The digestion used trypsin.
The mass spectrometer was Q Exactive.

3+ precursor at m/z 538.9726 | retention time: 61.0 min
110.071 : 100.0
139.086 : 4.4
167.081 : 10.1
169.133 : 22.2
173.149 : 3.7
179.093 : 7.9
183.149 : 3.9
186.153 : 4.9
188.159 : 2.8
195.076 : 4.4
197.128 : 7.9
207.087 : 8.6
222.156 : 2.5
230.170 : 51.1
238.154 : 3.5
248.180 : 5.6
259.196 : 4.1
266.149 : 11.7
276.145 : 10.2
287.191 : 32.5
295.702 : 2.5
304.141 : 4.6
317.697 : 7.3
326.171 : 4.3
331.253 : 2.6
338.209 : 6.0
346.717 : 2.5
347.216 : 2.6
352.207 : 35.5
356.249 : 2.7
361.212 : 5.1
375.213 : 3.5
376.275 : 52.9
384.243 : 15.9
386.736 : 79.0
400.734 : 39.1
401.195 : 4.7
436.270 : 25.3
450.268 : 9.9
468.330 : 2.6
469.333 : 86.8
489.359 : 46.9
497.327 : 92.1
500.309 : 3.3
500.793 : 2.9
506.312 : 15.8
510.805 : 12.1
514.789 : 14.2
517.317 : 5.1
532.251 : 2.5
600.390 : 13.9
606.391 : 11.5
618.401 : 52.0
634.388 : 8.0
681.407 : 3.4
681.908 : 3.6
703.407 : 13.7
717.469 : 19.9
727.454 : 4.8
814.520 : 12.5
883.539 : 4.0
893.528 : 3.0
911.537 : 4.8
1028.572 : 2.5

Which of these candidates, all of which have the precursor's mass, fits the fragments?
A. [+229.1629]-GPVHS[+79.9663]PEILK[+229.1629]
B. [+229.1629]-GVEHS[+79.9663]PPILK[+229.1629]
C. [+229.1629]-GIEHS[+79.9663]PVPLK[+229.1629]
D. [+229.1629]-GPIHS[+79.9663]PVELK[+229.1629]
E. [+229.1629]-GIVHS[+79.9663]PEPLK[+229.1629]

Option D.

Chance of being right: 0.99
Explained peaks: imm(H) 110.07 | b3 497.33 | a3 469.33 | y1 376.28 | y3 618.40 | intact tag 230.17 | y2 489.36 | b6-H3PO4++ 400.73 | b5-H3PO4++ 352.21 | b1 287.19 | internal PV-CO 169.13 | y4 717.47 | b2 384.24 | precursor-H3PO4+++ 506.31 | b8-H3PO4++ 514.79 | y3-H2O 600.39 | b5-H3PO4 703.41 | y5 814.52 | y7-H3PO4++ 510.81 | a4 606.39 | b7-H3PO4++ 450.27 | b4 634.39 | internal PV 197.13 | b4++ 317.70 | b5++ 401.20 | internal PVE 326.17 | a1 259.20 | y6-H3PO4 883.54 | a2 356.25 | b8-H3PO4 1028.57